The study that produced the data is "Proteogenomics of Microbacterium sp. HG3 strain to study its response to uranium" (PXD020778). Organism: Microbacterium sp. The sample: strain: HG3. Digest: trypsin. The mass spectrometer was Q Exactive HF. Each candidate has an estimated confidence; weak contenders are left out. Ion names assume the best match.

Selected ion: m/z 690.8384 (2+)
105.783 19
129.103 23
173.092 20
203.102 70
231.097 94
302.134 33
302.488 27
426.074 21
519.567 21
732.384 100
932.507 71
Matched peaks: 732.384 y7, 932.507 y9 +TV, 231.097 b2 +TE, 302.134 b3 +A, 129.103 y1-H2O, 203.102 a2
Peptide: TEAM(ox)TVVDVNTGK, probable
Mods: oxidation on M4
Calculated mass: 1379.6602 Da
Error: +1.4 ppm
Bonds covered: 4 of 12
Order not fixed by the main ion series: T1-E2, T5-V6, V7-K13